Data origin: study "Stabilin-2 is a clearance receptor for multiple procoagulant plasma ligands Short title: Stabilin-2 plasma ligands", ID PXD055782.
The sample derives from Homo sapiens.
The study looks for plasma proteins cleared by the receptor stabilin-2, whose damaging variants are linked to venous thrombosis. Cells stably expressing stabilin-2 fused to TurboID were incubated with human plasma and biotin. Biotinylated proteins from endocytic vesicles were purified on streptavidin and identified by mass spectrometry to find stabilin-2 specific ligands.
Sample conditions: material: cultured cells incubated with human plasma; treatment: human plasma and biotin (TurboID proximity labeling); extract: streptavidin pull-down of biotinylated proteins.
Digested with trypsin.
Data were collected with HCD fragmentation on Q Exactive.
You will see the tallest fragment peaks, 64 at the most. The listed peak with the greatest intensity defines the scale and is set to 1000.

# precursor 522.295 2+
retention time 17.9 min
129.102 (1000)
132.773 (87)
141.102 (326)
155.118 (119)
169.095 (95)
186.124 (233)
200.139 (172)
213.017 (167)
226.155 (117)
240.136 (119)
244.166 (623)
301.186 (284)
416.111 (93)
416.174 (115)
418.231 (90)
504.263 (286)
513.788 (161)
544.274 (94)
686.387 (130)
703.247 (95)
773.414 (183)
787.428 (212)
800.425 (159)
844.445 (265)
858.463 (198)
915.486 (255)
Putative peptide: KAASGEAK(+57.02)PK - 70%
Precursor neutral mass: 1042.575 Da
Assignments: 129.102 y1-18 | 244.166 y2 | 844.445 y8 | 915.486 y9 | 773.414 y7 | 200.139 b2 | 513.788 precursor-17^2+ | 800.425 b8 | 686.387 y6 | 226.155 y2-18 | 544.274 b6